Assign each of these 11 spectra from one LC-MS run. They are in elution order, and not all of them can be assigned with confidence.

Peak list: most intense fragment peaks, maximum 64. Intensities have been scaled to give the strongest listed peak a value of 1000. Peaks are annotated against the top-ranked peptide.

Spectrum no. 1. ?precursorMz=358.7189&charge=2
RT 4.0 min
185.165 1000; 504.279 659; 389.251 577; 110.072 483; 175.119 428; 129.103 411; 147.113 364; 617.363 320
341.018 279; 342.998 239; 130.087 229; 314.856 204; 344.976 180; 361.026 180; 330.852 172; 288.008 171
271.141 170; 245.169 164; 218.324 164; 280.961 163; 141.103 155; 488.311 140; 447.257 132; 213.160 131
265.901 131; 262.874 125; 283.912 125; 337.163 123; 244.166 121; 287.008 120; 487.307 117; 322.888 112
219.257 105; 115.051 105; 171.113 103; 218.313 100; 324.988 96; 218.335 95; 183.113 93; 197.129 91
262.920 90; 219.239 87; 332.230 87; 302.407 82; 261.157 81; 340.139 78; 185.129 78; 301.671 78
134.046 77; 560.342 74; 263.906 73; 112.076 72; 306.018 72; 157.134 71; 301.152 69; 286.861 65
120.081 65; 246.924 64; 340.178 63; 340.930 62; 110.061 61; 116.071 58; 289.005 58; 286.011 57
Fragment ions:
147.113: y1
447.257: y4
504.279: y5
617.363: y6
213.160: b2
129.103: y1-H2O
130.087: y1-NH3
301.152: y3-H2O
185.165: a2
Best hit: VLGKDGK (more likely than not, 65%); alternatively other (less likely, 35%)

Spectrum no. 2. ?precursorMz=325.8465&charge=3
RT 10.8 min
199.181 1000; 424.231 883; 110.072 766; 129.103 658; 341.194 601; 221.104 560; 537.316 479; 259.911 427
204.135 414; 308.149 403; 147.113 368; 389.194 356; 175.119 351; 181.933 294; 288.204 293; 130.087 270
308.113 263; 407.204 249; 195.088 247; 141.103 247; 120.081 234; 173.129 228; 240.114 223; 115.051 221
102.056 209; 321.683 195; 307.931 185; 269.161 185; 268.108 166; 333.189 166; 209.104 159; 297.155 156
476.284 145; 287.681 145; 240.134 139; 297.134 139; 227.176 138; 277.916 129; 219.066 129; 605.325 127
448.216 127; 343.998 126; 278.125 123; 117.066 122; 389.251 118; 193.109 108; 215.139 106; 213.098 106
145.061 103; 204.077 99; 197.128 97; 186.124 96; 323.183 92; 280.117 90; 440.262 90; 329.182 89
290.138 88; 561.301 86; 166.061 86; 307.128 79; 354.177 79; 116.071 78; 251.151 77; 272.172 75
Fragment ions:
175.119: y1
288.204: y2
389.251: y3
476.284: y4
605.325: y5
424.231: y6++
186.124: y3-H2O++
354.177: b2-NH3
102.056: Imm-E
Best hit: QK[GG]ESTLR (highly likely, 90%)

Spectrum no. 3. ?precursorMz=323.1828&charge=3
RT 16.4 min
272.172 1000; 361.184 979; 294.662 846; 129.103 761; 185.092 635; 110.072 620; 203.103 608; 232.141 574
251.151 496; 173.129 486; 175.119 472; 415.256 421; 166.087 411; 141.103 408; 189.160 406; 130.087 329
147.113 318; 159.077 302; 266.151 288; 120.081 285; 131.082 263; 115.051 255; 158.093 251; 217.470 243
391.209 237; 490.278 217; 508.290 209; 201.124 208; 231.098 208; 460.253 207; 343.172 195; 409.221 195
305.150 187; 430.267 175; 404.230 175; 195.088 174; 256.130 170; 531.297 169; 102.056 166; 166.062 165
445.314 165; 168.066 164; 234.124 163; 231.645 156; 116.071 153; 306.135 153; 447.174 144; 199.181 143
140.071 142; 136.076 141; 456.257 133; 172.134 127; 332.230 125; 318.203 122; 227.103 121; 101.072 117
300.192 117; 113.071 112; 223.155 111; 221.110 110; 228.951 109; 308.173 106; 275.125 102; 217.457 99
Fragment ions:
175.119: y1
232.141: y2
361.184: y3
460.253: y4
251.151: b2
308.173: b3
409.221: b4
508.290: b5
158.093: y1-NH3
343.172: y3-H2O
391.209: b4-H2O
490.278: b5-H2O
223.155: a2
300.192: int TVV
102.056: Imm-E
110.072: Imm-H
Best hit: LHGTVVEGR (almost certain, 98%)

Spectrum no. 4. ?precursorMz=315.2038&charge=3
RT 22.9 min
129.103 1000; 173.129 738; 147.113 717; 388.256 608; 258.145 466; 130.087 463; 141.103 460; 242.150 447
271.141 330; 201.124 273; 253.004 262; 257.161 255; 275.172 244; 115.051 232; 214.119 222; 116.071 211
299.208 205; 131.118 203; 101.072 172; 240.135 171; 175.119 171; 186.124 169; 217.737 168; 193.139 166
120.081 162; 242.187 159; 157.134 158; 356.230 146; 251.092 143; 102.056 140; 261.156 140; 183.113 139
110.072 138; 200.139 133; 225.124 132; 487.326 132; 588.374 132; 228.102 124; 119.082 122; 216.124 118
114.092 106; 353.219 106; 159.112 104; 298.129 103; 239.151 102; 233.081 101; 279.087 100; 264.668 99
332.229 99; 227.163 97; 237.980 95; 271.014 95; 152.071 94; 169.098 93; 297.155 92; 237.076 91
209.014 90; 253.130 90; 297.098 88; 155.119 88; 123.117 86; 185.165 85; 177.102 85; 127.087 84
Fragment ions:
147.113: y1
275.172: y2
388.256: y3
487.326: y4
588.374: y5
356.230: b2
129.103: y1-H2O
130.087: y1-NH3
257.161: y2-H2O
258.145: y2-NH3
101.072: Imm-Q
Best hit: LK[GG]TVLQK (highly likely, 95%)

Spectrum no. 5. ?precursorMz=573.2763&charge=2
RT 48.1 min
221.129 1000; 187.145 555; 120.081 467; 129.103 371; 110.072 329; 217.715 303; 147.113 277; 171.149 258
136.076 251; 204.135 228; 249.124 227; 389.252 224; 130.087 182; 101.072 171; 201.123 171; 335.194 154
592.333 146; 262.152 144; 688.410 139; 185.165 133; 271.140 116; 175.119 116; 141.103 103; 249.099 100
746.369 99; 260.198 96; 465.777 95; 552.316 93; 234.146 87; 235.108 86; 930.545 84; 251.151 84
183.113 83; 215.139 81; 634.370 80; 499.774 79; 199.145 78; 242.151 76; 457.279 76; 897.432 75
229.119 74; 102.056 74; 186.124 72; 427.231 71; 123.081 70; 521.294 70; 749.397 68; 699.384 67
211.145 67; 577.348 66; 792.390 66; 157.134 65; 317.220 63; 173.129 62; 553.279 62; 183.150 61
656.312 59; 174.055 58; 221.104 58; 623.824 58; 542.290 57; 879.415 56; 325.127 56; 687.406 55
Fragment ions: none made
Best hit: no confident match

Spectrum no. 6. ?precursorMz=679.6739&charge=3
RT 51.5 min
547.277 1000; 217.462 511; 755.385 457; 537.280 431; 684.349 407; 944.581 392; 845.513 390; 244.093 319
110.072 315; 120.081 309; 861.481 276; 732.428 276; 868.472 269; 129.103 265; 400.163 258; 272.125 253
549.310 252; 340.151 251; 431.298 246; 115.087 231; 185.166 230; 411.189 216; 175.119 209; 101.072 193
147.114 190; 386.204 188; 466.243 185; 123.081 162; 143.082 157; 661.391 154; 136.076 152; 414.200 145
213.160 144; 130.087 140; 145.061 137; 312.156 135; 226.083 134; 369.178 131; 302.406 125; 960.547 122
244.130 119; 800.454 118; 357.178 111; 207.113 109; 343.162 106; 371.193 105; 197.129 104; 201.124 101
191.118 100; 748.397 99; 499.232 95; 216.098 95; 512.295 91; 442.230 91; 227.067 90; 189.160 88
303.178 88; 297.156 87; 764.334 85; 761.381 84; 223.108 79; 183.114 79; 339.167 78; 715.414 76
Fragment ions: none made
Best hit: no peptide assigned

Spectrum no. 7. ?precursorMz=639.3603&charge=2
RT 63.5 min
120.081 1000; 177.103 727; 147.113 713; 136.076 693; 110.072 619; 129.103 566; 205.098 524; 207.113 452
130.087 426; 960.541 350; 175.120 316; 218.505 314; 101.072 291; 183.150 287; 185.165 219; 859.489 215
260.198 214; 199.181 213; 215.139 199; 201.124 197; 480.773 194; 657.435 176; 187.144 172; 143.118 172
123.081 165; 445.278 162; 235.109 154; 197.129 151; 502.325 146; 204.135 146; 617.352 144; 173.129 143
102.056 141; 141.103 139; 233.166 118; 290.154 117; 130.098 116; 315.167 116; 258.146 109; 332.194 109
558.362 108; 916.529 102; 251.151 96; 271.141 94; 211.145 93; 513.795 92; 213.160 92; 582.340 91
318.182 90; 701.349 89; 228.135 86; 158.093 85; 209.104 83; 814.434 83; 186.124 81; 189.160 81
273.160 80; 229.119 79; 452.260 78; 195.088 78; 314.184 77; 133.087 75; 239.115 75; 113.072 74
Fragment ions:
147.113: y1
260.198: y2
502.325: y4
617.352: y5
859.489: y6
960.541: y7
480.773: y7++
205.098: b2
318.182: b3
129.103: y1-H2O
130.087: y1-NH3
177.103: a2
102.056: Imm-E
120.081: Imm-F
Best hit: GFLTK[GG]DELIK (highly likely, 95%)

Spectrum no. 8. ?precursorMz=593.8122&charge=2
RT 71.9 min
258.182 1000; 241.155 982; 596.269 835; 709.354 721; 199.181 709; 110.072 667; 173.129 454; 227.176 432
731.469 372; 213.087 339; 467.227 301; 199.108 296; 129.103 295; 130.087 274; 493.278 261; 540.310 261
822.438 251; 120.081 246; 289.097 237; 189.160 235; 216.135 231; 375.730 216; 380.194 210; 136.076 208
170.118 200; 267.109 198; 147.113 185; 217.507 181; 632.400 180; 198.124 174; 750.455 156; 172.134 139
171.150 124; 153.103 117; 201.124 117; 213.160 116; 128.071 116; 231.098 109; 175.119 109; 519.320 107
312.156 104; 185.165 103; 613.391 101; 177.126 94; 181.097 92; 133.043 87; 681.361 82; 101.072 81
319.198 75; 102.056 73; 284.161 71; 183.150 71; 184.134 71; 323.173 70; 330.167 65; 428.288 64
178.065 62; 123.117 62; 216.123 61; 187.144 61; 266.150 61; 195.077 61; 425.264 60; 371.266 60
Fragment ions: none made
Best hit: unidentified

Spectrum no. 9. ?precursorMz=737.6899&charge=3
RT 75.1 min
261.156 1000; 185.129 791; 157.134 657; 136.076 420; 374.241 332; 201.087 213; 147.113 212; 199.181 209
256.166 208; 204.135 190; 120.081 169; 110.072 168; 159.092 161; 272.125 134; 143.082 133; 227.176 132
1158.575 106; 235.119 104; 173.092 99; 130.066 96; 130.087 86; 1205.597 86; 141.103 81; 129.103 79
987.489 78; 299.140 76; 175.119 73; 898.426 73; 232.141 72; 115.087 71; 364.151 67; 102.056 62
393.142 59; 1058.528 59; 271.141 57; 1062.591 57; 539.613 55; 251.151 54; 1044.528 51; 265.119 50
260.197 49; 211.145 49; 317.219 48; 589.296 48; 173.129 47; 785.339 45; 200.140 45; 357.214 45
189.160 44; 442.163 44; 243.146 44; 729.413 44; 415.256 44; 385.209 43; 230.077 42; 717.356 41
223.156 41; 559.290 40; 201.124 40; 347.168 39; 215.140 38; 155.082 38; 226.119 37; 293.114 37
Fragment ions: none made
Best hit: none found

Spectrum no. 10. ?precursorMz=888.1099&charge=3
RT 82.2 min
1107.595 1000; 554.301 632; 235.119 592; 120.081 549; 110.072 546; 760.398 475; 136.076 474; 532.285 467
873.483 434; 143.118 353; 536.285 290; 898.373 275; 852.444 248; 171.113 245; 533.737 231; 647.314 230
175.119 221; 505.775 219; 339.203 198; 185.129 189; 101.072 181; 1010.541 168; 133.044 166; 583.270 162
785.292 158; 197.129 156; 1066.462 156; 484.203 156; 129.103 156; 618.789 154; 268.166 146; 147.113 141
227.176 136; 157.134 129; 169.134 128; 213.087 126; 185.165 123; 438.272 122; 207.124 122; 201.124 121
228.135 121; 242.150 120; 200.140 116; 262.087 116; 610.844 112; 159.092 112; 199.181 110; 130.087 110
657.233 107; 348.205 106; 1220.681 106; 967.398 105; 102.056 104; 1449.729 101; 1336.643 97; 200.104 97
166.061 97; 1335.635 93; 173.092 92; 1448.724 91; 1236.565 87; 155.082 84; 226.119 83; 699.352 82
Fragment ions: none made
Best hit: no confident match

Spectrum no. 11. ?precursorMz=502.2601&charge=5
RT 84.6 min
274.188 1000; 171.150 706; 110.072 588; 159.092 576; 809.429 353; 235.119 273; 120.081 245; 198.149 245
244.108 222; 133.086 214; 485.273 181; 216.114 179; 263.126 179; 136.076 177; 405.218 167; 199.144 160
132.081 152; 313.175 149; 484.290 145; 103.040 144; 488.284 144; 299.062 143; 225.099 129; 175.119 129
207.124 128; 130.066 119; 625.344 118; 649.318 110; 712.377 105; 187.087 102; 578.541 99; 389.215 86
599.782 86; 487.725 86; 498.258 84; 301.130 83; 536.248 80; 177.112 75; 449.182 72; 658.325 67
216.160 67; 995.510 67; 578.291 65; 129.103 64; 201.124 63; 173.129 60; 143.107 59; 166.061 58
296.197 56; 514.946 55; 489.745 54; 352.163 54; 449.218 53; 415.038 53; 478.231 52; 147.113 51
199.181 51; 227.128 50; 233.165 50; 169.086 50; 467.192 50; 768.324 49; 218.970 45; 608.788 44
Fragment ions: none made
Best hit: not identified

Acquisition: Sample origin: Homo sapiens. For digestion, trypsin was used. Instrument: Q Exactive; fragmentation: HCD.